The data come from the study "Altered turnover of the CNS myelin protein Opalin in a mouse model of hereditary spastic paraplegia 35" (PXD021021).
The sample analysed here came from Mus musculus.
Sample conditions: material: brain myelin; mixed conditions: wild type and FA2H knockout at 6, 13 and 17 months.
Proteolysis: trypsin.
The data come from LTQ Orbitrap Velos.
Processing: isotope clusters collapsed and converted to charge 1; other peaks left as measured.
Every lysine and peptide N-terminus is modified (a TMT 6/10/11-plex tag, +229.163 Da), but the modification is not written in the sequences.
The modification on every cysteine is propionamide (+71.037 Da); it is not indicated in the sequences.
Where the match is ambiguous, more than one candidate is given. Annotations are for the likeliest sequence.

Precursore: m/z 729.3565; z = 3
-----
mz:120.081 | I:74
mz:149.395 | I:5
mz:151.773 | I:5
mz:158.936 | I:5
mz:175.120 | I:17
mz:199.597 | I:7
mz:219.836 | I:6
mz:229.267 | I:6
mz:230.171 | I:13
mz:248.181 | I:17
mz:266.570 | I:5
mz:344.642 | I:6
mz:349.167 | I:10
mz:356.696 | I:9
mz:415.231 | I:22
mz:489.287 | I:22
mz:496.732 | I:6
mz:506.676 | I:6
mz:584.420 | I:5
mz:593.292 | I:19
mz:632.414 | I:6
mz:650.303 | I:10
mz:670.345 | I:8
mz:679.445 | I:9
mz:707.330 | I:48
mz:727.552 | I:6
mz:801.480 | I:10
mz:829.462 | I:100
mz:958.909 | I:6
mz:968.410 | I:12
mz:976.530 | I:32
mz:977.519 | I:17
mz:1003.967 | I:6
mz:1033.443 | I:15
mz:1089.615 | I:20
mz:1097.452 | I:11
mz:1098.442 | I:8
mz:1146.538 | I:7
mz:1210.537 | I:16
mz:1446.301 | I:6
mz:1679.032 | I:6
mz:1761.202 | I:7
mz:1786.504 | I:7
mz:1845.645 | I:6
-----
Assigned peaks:
* 120.081 = imm(F)
* 175.120 = y1
* 230.171 = cleaved tag
* 349.167 = y2
* 489.287 = b3
* 593.292 = y4
* 650.303 = y5
* 707.330 = y6
* 829.462 = b7
* 968.410 = y8
* 976.530 = b8
* 1089.615 = b9
* 1097.452 = y9
* 1146.538 = y10-CH4SO
* 1210.537 = y10
Putative peptide: TSAPSGVFLENM(ox)GGPFCR - 99%
Mass error: -1.0 ppm; Bond coverage: 10 of 17; Source protein: Contactin-associated protein 1 (Cntnap1, O54991); Residues: 816-833; Order taken from the database: T1-A3, P4-V7, N11-M12, P15-F16